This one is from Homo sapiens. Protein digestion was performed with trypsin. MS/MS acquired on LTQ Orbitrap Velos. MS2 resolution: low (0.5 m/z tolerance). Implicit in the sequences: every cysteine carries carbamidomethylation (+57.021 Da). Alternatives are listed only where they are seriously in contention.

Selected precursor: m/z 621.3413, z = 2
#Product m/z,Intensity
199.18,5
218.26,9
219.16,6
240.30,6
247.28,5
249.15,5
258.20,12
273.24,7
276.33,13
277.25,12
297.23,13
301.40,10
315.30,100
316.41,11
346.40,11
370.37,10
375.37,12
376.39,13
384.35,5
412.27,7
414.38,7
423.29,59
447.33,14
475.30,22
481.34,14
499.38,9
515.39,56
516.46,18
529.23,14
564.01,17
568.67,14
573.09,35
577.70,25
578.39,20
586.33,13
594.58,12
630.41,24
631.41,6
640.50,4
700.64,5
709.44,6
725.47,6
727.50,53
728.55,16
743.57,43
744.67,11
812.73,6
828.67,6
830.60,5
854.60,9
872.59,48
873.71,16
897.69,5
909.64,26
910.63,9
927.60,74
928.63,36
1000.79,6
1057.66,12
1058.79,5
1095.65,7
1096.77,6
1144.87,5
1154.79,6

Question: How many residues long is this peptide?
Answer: Number of residues: 12.

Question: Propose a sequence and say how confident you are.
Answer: PSGKELDTVPAK, probability 99%

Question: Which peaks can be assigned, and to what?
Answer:
218.26: y2
297.23: y3-H2O
315.30: y3
370.37: b4
414.38: y4
481.34: b5-H2O
499.38: b5
515.39: y5
516.46: y5 isotope
573.09: y11++
630.41: y6
631.41: y6 isotope
709.44: b7-H2O
725.47: y7-H2O
727.50: b7
728.55: b7 isotope
743.57: y7
744.67: y7 isotope
828.67: b8
854.60: y8-H2O
872.59: y8
873.71: y8 isotope
909.64: b9-H2O
910.63: b9-H2O isotope
927.60: b9
928.63: b9 isotope
1000.79: y9
1057.66: y10
1058.79: y10 isotope
1095.65: b11
1144.87: y11

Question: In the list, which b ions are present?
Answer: b4, b5, b7, b8, b9 and b11.

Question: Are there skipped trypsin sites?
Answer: The count is 1, after K4.

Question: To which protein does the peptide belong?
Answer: SH3 and PX domain-containing protein 2A (SH3PXD2A, Q5TCZ1), residues 904 to 915.